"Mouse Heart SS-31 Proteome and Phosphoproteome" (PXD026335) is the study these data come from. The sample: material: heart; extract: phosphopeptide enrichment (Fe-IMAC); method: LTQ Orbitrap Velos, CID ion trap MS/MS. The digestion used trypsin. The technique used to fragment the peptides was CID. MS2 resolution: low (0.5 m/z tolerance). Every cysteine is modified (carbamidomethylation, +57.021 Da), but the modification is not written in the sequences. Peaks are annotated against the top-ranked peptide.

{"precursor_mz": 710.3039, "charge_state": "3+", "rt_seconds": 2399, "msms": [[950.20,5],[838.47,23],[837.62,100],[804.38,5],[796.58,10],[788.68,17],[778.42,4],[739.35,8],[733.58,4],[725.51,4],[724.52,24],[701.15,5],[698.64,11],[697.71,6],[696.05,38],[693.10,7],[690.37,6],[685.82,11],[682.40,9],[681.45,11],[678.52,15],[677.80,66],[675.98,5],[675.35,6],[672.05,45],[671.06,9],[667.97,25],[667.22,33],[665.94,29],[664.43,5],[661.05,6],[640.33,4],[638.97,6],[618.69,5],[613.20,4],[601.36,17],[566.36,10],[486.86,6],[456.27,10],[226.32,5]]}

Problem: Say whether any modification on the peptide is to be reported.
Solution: Yep: phosphorylation on S11 and phosphorylation on T15.

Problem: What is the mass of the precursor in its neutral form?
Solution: 2127.890 Da; that is (m/z − 1.00728) times 3.

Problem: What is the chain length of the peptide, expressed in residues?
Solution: Its length is 20 residues.

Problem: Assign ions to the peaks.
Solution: 566.36: y5, 804.38: y7 +GT[+79.9663], 667.22: y12++, 696.05: y13++ +G, 724.52: y14++ +G, 837.62: y16++ +PE, 950.20: y18++ +PQ, 456.27: b4, 739.35: b7 +PEG, 675.35: y14-H3PO4++, 664.43: b6-H2O, 778.42: b8-H2O, 733.58: b15-H3PO4++, 788.68: y16-H3PO4++ or y15++, 677.80: p-H3PO4+++

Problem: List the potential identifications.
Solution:
- ETPQPEGGPPS[+79.9663]PAGT[+79.9663]PPQPK | near certain, 99%

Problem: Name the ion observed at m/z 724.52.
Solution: That's y14++ at m/z 724.52, in other words the last 14 residues (GGPPSPAGTPPQPK), charge 2+.

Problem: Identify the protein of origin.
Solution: Junctophilin-2 (Jph2, Q9ET78), residues 469 to 488.